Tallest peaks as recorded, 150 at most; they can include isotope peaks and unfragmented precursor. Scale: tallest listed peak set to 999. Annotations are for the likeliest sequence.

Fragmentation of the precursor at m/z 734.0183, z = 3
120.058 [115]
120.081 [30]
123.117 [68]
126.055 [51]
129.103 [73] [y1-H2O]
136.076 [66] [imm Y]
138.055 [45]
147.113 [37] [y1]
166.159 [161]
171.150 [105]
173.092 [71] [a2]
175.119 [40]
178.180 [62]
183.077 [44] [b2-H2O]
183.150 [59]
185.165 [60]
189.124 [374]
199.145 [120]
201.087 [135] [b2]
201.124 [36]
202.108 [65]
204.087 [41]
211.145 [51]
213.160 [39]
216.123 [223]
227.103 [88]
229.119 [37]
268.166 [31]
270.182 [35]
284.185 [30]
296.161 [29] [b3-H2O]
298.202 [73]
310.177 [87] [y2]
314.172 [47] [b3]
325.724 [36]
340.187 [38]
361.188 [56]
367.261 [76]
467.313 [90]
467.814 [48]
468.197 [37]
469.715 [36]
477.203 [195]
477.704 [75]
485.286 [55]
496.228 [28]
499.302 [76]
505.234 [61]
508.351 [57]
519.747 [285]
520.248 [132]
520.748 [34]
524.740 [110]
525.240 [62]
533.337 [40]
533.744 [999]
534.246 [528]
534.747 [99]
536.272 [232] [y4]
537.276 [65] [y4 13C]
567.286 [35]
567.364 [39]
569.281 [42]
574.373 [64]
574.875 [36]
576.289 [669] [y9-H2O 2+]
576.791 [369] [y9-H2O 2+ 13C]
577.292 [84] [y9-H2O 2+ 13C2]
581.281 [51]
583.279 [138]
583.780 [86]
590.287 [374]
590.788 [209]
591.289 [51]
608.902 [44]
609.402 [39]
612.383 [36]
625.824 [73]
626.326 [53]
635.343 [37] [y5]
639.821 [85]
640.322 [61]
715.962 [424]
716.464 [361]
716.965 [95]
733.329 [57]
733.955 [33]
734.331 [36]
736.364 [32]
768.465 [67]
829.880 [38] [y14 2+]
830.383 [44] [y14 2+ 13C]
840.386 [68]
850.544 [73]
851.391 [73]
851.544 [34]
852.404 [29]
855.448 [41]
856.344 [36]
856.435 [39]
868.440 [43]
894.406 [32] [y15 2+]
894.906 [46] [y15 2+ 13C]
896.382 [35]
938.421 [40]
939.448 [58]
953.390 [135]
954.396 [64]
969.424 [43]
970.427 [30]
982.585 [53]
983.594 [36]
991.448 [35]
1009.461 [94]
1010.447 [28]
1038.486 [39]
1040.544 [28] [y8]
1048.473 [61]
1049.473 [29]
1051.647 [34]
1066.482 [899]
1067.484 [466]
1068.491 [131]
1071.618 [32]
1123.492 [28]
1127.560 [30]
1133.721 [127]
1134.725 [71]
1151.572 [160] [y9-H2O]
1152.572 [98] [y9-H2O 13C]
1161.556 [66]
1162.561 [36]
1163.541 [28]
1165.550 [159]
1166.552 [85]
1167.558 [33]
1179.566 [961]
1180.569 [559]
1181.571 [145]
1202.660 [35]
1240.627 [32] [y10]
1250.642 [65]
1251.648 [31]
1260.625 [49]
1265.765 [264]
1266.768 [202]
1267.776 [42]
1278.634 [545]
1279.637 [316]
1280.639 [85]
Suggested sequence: EAIVESDSEAENYKVPEYK [probable, 90%]
Modified residues: none
Formula: C96H146N22O37
Bond coverage: 10 of 18
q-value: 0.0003
Species: Mus musculus
Measured neutral mass: 2199.033 Da
Residues whose order the peaks leave open: E1-A2, S6-E9, A10-E11, N12-K14, P16-E17

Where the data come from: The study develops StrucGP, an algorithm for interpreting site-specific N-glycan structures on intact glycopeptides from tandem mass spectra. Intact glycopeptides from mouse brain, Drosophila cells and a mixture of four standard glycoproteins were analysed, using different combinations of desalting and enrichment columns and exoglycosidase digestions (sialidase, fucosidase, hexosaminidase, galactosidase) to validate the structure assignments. The proteins had been digested by trypsin. Instrument: Orbitrap Fusion Lumos; fragmentation: HCD.